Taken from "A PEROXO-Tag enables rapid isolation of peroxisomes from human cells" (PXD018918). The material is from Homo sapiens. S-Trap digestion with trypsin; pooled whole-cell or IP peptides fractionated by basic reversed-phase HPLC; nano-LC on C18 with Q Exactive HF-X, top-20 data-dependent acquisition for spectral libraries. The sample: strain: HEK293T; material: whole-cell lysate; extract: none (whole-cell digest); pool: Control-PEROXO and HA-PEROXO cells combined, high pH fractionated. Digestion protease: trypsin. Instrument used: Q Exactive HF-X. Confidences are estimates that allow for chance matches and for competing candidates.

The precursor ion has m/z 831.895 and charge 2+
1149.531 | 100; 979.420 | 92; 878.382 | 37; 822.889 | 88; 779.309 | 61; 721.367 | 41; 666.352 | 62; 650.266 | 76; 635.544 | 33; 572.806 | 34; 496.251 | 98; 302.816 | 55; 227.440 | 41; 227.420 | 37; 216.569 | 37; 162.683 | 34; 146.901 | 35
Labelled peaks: y6 at 650.266, y7 at 779.309, y8 at 878.382, y9 at 979.420, y11 at 1149.531, b7-H2O at 496.251, prec-H2O 2+ at 822.889
Likeliest peptide: GAGTGGLGLTVEGPC[Methylthio]EAK (confidence 0.90)
PTMs: methylthio (MMTS) blocking on C15; Molecular formula: C68H115N19O25S2; Calculated monoisotopic mass: 1661.7753 Da; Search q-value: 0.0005; Stretches of unproven order: G1-L7, G8-L9, G13-K18